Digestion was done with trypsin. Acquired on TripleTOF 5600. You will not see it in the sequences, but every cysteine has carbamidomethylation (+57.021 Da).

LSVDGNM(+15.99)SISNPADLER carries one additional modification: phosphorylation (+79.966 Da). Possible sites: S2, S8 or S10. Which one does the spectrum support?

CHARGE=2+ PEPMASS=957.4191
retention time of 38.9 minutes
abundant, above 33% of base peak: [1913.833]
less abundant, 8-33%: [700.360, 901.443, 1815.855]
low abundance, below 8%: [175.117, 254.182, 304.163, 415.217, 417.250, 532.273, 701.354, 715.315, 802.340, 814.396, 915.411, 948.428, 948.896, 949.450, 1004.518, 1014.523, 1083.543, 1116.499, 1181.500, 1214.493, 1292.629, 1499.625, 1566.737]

S8, not S10, is consistent with y8+ at 901.443 and y9+ at 1014.523. With the modification on S8 there is a fit to b4+ at 415.217, y10+ at 1181.500 and y13+ at 1499.625; with it on S2 there is not. S8 bears the modification, and the peptide is LSVDGNM(+15.99)S(+79.97)ISNPADLER.

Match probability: 99%
Identified fragments:
175.117 y1+
304.163 y2+
415.217 b4+
417.250 y3+
532.273 y4+
700.360 y6+
715.315 b7-H2O+
802.340 b8-H3PO4+
814.396 y7+
901.443 y8+
915.411 b9-H3PO4+
948.428 precursor-H2O++
948.896 precursor-NH3++
1014.523 y9+
1083.543 y10-H3PO4+
1116.499 b11-H3PO4+
1181.500 y10+
1214.493 b11+
1499.625 y13+
1913.833 precursor+